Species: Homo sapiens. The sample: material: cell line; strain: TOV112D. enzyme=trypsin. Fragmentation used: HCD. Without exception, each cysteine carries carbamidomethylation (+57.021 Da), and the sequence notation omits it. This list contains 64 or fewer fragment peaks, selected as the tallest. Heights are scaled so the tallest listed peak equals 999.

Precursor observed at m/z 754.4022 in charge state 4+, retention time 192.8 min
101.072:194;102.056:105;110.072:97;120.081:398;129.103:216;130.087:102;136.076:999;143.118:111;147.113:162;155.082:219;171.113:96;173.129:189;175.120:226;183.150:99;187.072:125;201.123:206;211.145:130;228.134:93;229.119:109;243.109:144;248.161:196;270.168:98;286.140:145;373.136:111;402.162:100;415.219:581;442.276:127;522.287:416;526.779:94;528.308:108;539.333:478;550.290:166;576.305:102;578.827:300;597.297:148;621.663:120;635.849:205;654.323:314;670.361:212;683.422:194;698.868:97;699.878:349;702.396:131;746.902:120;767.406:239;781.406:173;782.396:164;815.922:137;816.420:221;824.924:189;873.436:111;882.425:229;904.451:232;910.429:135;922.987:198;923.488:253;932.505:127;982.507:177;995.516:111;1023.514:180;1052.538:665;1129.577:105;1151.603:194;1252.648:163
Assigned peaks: 101.072 is imm Q; 110.072 is imm H; 129.103 is y1-H2O; 130.087 is y1-NH3; 136.076 is imm Y; 143.118 is internal GL-CO; 147.113 is y1; 155.082 is b2; 171.113 is internal GL; 173.129 is internal SL-CO; 183.150 is internal PL-CO; 201.123 is internal SL; 211.145 is internal PL; 228.134 is internal IN; 229.119 is internal LD; 243.109 is internal NQ; 248.161 is y2; 286.140 is internal GLD; 522.287 is b11^2+; 526.779 is y10^2+; 576.305 is y11^2+; 578.827 is b12^2+; 597.297 is y5; 635.849 is b13^2+; 654.323 is y6; 699.878 is b14^2+; 767.406 is y7; 781.406 is b15^2+; 815.922 is b16-H2O^2+; 816.420 is b16-NH3^2+; 824.924 is b16^2+; 882.425 is y8; 922.987 is b18-H2O^2+; 923.488 is b18-NH3^2+; 995.516 is y9; 1052.538 is y10; 1151.603 is y11; 1252.648 is y12
Likeliest peptide: PGPSRPGPSPLINQYSLTVGLDLGPHDTK with an M+1 precursor (0.90)
Bond coverage: 17 of 28
Source protein: Golgi-specific brefeldin A-resistance guanine nucleotide exchange factor 1 (GBF1, Q92538)
Location: 1360-1388
Observed mass: 3013.580 Da (M+1 peak)